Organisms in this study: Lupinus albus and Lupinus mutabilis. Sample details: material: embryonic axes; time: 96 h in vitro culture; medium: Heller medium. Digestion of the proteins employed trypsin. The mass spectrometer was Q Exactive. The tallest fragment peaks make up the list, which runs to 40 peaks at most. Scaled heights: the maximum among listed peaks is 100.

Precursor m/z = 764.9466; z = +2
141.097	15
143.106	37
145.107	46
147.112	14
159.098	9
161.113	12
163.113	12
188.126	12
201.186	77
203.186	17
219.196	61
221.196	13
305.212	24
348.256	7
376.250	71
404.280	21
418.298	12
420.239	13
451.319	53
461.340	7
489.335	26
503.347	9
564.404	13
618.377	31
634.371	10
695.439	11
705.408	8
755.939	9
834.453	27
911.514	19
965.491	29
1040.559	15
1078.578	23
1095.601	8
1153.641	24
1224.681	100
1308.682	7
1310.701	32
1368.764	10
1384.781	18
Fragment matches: 451.319 y1 +K(+304.21), 564.404 y2 +L, 695.439 y3 +M, 911.514 y5 +SE, 1040.559 y6 +E, 1153.641 y7 +L, 376.250 b1 +(+304.21)-A, 489.335 b2 +L, 618.377 b3 +E, 705.408 b4 +S, 834.453 b5 +E, 965.491 b6 +M, 1078.578 b7 +L, 348.256 a1, 461.340 a2, 755.939 precursor-H2O++, 305.212 whole tag
Interpretation: (+304.21)-ALESEMLK(+304.21) [almost certain]
Elemental formula: C53[13C]14H117N15[15N]2O20S
Error: -0.4 ppm
Intensity explained: 41%
Backbone bonds with an ion: 7 of 7
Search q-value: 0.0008
Neutral mass: 1527.879 Da